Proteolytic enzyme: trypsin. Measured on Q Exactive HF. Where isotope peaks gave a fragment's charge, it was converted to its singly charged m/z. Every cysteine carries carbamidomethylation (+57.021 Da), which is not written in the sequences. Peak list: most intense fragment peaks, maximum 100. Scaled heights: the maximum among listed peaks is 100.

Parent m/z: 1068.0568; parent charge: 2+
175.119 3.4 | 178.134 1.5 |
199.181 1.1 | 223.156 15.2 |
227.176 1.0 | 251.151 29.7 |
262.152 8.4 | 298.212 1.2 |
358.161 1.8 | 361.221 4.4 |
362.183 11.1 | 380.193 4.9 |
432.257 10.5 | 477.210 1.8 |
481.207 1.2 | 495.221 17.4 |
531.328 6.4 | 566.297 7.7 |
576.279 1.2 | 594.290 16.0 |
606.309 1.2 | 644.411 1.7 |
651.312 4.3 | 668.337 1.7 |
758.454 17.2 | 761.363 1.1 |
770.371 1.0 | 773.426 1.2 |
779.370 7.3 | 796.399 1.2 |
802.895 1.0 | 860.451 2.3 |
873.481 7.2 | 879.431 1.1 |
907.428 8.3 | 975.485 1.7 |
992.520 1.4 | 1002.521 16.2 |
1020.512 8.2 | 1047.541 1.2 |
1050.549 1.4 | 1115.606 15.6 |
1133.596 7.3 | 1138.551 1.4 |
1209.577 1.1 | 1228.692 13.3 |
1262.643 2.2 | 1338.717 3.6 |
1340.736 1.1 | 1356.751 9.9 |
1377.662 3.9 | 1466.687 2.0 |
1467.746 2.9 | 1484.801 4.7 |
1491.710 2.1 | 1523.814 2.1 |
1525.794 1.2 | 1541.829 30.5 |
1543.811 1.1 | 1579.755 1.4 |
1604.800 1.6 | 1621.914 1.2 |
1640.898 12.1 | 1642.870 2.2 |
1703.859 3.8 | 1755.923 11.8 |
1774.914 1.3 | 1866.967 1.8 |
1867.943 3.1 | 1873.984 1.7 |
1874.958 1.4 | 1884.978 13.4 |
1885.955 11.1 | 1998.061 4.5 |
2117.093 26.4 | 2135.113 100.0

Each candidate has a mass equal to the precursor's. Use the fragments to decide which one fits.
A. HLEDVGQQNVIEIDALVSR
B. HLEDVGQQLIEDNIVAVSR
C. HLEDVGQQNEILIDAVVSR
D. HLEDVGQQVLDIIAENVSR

Chosen: B (HLEDVGQQLIEDNIVAVSR). Matched b and y ions stand at 20 for A, 35 for B, 23 for C and 20 for D.

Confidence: very high
Fragment assignments:
y1: 175.119
int(LI-CO): 199.181
a2: 223.156
int(LI): 227.176
b2: 251.151
y2: 262.152
int(LED): 358.161
y3: 361.221
b3-H2O: 362.183
b3: 380.193
y4: 432.257
b4-H2O: 477.210
b4: 495.221
y5: 531.328
a5: 566.297
b5-H2O: 576.279
b5: 594.290
y6: 644.411
b6: 651.312
y7: 758.454
b7-H2O: 761.363
b7: 779.370
b14++: 802.895
y8: 873.481
a8: 879.431
b8: 907.428
a9: 992.520
y9: 1002.521
b9: 1020.512
y10: 1115.606
b10: 1133.596
y11: 1228.692
b11: 1262.643
y12: 1356.751
b12: 1377.662
y13: 1484.801
b13: 1491.710
y14-H2O: 1523.814
y14: 1541.829
b14: 1604.800
y15: 1640.898
b15: 1703.859
y16: 1755.923
b16: 1774.914
y17-H2O: 1866.967
y17-NH3: 1867.943
b17: 1873.984
y17: 1884.978
y18: 1998.061
parent: 2135.113